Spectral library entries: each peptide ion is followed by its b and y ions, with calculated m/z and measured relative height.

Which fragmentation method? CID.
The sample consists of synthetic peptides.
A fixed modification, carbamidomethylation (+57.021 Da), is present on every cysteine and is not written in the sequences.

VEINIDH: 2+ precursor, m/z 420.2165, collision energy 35
	156.077   20 <y1>
	229.118   539 <b2>
	271.104   30 <y2>
	306.161   20 <y5++>
	342.202   90 <b3>
	370.682   10 <y6++>
	384.188   40 <y3>
	456.245   20 <b4>
	498.231   210 <y4>
	569.329   20 <b5>
	611.315   999 <y5>
	684.356   10 <b6>
	740.357   70 <y6>

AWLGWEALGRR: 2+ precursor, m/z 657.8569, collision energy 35
	258.124   609 <b2>
	286.685   40 <y5++>
	331.220   30 <y2>
	351.206   20 <y6++>
	371.208   230 <b3>
	388.242   90 <y3>
	428.229   150 <b4>
	444.246   160 <y7++>
	472.757   200 <y8++>
	501.326   90 <y4>
	529.299   569 <y9++>
	570.801   60 <b10++>
	572.363   619 <y5>
	614.309   310 <b5>
	622.338   220 <y10++>
	701.405   140 <y6>
	743.351   150 <b6>
	814.388   90 <b7>
	887.485   70 <y7>
	927.472   999 <b8>
	944.506   190 <y8>
	984.494   40 <b9>
	1057.590   90 <y9>
	1140.595   529 <b10>

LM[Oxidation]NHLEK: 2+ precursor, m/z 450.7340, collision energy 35
	147.113   136 <y1>
	261.127   182 <b2>
	276.155   182 <y2>
	313.160   121 <b5++>
	320.674   30 <y5++>
	375.170   45 <b3>
	377.681   121 <b6++>
	389.239   257 <y3>
	394.192   530 <y6++>
	512.229   136 <b4>
	526.298   136 <y4>
	625.313   303 <b5>
	640.341   999 <y5>
	754.355   575 <b6>
	787.377   136 <y6>

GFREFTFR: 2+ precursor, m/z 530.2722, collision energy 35
	175.119   390 <y1>
	205.097   110 <b2>
	245.624   30 <b4++>
	285.655   50 <y4++>
	319.158   20 <b5++>
	322.187   170 <y2>
	361.198   250 <b3>
	369.682   30 <b6++>
	423.235   310 <y3>
	428.227   190 <y6++>
	443.216   30 <b7++>
	490.241   280 <b4>
	501.761   150 <y7++>
	570.303   719 <y4>
	637.309   220 <b5>
	699.346   999 <y5>
	738.357   390 <b6>
	885.425   879 <b7>